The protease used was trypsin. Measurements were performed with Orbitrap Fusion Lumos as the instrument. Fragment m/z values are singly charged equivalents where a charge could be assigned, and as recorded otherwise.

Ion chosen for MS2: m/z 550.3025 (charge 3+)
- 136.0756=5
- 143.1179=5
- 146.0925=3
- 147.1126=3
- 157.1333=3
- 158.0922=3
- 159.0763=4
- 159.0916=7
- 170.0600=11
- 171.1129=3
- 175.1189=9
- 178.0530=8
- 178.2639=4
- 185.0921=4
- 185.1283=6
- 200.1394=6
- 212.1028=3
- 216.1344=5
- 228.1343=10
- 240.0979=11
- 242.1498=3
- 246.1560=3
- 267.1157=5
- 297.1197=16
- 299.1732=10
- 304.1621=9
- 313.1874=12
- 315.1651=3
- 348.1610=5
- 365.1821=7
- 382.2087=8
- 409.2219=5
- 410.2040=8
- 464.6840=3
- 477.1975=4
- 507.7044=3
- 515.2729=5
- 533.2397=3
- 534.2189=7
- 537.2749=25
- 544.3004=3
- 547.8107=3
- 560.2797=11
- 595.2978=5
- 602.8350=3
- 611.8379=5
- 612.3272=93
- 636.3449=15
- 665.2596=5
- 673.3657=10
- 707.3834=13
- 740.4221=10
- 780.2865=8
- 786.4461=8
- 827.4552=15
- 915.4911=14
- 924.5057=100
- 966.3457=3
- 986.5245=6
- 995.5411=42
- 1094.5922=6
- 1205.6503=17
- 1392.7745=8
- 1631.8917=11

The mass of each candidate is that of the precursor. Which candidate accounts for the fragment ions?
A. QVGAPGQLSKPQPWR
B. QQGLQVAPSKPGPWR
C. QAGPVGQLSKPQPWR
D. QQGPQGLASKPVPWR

The answer is QQGLQVAPSKPGPWR, option B. The b and y ions that match come to 2 for A, 10 for B, 2 for C and 3 for D.

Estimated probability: 99%
Annotated peaks: 143.1179 [int. GL-CO], 158.0922 [y1-NH3], 159.0916 [imm. W], 171.1129 [int. GL], 175.1189 [y1], 185.0921 [int. PS], 200.1394 [int. QV-CO], 216.1344 [int. SK], 228.1343 [int. QV], 240.0979 [b2-NH3], 242.1498 [int. LQ], 297.1197 [b3-NH3], 299.1732 [int. QGL], 313.1874 [int. PSK], 409.2219 [b4-H2O], 410.2040 [b4-NH3], 515.2729 [y4], 537.2749 [b5-H2O], 544.3004 [p-H2O^3], 547.8107 [y10^2], 595.2978 [y5-NH3], 602.8350 [y11-H2O^2], 611.8379 [y11^2], 612.3272 [y5], 636.3449 [b6-H2O], 707.3834 [b7-H2O], 740.4221 [y6], 827.4552 [y7], 924.5057 [y8], 995.5411 [y9], 1205.6503 [y11-NH3], 1392.7745 [y13]